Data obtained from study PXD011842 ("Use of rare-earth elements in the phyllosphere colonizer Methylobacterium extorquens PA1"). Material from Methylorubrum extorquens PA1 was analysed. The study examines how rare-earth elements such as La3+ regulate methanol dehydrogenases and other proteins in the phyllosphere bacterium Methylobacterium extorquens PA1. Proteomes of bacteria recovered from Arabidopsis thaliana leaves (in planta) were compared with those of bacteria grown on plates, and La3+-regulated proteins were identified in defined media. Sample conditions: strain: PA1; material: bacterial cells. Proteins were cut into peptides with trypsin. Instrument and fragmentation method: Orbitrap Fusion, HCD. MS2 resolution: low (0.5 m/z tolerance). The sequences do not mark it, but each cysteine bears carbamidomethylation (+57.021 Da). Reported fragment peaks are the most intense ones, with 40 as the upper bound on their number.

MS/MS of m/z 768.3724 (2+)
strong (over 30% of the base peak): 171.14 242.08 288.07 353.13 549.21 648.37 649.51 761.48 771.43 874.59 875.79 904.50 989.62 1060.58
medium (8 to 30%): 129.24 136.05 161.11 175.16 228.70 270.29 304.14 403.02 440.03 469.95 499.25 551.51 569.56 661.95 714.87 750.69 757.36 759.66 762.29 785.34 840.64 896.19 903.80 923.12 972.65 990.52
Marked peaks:
161.11  a2
171.14  b2-H2O
175.16  y1
242.08  b3-H2O
304.14  y2
549.21  y4
648.37  y5
649.51  y5 M+1
757.36  b8-H2O
759.66  precursor-H2O++
761.48  y6
762.29  y6 M+1
874.59  y7
989.62  y8
990.52  y8 M+1
1060.58  y9
Top candidate: TSASEADILVNMER (firm, 99%)
Formula: C62H106N18O25S | Monoisotopic mass: 1534.7297 Da | Backbone bonds with an ion: 8 of 13 | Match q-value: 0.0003 | Protein: L,D-transpeptidase family protein (KEC54_15465, A0AAX3WBC5) | Residues: 357-370 | Neutral mass: 1534.730 Da